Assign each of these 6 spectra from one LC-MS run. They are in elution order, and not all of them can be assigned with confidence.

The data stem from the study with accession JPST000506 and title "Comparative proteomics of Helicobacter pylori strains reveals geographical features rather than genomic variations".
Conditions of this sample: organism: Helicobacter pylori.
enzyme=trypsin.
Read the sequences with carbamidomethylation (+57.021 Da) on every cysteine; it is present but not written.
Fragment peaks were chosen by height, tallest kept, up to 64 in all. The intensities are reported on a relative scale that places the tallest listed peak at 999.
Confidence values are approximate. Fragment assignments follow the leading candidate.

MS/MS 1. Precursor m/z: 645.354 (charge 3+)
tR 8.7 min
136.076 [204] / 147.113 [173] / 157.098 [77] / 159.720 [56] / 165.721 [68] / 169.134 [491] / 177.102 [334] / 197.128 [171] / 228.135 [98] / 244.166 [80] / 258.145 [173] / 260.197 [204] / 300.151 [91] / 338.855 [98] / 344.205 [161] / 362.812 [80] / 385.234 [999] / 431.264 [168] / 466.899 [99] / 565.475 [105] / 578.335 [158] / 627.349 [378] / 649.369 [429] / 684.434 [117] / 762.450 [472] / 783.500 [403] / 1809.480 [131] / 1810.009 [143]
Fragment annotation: -
Proposed peptides: no peptide assigned

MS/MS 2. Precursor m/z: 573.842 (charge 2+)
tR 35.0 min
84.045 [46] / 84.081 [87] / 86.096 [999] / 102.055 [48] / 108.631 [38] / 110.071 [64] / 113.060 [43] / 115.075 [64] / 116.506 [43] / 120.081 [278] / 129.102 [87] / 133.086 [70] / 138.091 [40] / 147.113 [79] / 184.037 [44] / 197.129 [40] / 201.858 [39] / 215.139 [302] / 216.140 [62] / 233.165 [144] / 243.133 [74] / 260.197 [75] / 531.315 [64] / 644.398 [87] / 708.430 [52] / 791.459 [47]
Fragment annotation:
84.05: imm. E-H2O
84.08: imm. K-NH3
86.10: imm. L/I
102.06: a1
120.08: imm. F
129.10: y1-H2O
147.11: y1
215.14: a2
216.14: a2 13C
243.13: b2
260.20: y2
531.32: y5
644.40: y6
791.46: y7
Proposed peptides:
* EIIFLAAELK (prob. 95%)

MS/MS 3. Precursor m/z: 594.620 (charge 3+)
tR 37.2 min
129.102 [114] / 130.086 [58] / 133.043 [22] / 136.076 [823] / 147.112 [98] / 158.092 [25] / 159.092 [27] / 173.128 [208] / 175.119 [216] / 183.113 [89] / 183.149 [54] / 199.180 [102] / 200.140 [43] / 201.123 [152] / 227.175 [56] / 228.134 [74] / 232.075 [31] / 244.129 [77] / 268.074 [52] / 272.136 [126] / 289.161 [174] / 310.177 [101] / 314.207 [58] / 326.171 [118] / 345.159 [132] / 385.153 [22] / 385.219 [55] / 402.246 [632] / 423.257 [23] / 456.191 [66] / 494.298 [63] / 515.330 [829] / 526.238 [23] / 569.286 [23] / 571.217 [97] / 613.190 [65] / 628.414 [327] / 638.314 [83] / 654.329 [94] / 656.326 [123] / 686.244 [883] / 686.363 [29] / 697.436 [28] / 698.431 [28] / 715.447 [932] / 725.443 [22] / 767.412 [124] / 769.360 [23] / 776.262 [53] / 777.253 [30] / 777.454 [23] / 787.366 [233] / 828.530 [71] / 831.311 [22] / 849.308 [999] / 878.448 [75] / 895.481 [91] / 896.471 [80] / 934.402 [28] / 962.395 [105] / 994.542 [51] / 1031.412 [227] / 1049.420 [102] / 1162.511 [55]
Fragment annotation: -
Proposed peptides: not identified
Some peaks fit a peptide that may have been co-isolated: KDPLDSMVQLCALYK, 3+, precursor 594.30. Ions: y1 147.11, b2 244.13, y2 310.18, y3 423.26, y4 494.30, b5 569.29, y5 654.33, b6 656.33, y6 767.41, b7 787.37, y7 895.48, y8 994.54

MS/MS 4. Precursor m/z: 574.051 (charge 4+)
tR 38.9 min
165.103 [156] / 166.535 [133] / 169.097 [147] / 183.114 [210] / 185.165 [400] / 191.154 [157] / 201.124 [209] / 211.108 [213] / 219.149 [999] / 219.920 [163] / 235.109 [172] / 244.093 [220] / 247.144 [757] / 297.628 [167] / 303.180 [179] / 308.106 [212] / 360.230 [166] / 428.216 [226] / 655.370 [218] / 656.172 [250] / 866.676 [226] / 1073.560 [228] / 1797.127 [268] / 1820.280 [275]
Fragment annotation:
201.12: y2-NH3
219.15: a2
244.09: DAG internal
247.14: b2
360.23: b3
1073.56: y19²⁺
Proposed peptides:
* FVIVDAGMNDFLRPSLYHAK (prob. 60%)

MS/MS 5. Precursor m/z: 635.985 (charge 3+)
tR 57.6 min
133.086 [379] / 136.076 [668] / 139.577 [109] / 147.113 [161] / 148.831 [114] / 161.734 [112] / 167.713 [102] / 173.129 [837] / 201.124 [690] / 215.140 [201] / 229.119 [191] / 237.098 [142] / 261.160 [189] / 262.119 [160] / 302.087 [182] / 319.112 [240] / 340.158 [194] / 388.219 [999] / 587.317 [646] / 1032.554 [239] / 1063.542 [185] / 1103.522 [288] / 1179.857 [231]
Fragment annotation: -
Proposed peptides: no confident match

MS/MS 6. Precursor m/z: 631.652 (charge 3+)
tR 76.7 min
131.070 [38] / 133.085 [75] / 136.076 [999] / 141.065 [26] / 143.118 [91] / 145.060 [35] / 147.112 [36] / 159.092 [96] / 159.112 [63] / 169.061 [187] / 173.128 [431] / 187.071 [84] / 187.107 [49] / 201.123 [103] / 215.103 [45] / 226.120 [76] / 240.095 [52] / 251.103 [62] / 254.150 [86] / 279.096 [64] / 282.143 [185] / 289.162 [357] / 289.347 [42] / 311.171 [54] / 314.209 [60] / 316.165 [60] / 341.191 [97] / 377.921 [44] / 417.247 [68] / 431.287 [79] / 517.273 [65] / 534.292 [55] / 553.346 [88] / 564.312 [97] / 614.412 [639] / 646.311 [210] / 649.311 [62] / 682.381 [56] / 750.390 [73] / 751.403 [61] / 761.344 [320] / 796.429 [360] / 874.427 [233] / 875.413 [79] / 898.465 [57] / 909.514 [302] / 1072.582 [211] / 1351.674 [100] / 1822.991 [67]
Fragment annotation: -
Proposed peptides: no peptide assigned